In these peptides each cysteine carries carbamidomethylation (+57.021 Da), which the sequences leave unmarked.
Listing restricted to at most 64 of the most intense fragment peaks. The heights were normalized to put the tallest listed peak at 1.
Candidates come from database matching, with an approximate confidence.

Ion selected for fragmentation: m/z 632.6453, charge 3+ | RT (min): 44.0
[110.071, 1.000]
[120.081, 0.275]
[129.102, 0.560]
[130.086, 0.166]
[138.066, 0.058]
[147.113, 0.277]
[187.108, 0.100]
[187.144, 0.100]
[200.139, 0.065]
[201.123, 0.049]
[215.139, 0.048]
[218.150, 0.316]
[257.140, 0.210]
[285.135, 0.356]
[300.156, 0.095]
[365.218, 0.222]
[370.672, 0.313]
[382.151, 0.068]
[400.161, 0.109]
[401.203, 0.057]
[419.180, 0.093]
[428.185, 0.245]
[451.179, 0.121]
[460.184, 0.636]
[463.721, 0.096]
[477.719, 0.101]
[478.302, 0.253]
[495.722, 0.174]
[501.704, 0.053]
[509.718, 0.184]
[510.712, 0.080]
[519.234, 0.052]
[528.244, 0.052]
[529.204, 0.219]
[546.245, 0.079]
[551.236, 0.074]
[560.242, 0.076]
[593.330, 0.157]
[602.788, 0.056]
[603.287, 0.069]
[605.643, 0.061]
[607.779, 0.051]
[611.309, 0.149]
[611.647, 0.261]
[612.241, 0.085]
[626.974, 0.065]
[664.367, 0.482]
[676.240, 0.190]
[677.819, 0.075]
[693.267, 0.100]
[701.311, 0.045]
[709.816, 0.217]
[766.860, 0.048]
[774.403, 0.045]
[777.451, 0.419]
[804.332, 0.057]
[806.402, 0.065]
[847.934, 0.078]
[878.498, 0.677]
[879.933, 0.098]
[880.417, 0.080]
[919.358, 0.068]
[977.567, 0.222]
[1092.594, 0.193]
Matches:
1. HFDEM(+15.99)KDVTIADLFAK (99%)
Molecular formula: C85H130N20O27S | Precursor mass error: +0.3 ppm | Intensity explained: 82% | Bond coverage: 15 of 15 | Order taken from the database: none
Annotation:
- y1, 147.113
- y2, 218.150
- y3, 365.218
- y4, 478.302
- y5, 593.330
- y6, 664.367
- y7, 777.451
- y8, 878.498
- y9, 977.567
- y10, 1092.594
- y14(2+), 806.402
- y15(2+), 879.933
- b2, 285.135
- b3, 400.161
- b4, 529.204
- b5, 676.240
- b6, 804.332
- b7, 919.358
- b7(2+), 460.184
- b8(2+), 509.718
- b9(2+), 560.242
- b12(2+), 709.816
- y1-H2O, 129.102
- y1-NH3, 130.086
- y2-H2O, 200.139
- y2-NH3, 201.123
- y14-CH4SO(2+), 774.403
- y15-CH4SO(2+), 847.934
- b3-H2O, 382.151
- b5-CH4SO, 612.241
- b7-H2O(2+), 451.179
- b9-H2O(2+), 551.236
- b10-H2O(2+), 607.779
- a2, 257.140
- p-CH4SO(3+), 611.309
- p-NH3(3+), 626.974
- internal TI-CO, 187.144
- internal TI, 215.139
- internal IAD, 300.156
- internal TIAD, 401.203
- H immonium, 110.071
- F immonium, 120.081
- p-CH4SO(3+) isotope, 611.647

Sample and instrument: enzyme=trypsin. Data were collected with HCD fragmentation on Orbitrap Exploris 480.